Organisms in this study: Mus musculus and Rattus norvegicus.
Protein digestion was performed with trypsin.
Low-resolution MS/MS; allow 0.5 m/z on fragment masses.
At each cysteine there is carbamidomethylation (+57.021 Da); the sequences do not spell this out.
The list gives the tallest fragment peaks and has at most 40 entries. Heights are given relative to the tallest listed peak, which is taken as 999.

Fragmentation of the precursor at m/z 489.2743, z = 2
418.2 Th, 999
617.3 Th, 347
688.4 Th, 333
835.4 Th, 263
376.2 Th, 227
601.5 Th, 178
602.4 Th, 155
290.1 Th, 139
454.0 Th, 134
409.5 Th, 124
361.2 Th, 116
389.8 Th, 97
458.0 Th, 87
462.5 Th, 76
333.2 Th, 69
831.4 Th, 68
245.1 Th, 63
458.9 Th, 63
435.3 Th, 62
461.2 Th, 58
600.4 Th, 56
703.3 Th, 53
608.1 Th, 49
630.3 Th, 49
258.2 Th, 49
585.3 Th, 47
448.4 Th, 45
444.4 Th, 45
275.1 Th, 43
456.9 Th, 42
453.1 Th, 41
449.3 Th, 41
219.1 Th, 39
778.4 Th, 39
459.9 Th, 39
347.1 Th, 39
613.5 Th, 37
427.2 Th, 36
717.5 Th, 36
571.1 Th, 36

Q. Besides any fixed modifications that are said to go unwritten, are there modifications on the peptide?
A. Nope.

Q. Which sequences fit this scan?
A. AAFAQLTQK - 99%

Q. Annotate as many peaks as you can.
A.
258.2	y2-NH3
275.1	y2
290.1	b3
361.2	b4
376.2	y3
409.5	y7-H2O 2+
418.2	y7 2+
454.0	y8 2+
461.2	a5
585.3	b6-NH3
600.4	y5-NH3
617.3	y5
688.4	y6
703.3	b7
831.4	b8
835.4	y7

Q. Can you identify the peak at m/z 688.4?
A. m/z 688.4, ion y6, the last 6 residues (AQLTQK), charge 1+.

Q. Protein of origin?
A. Protein ZNF365 (Znf365, Q8BG89, Mus musculus), residues 200 to 208; it is shared, with other genes numbering 1.

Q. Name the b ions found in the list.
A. b3, b4, b7 and b8.

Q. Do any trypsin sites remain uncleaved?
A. No, none.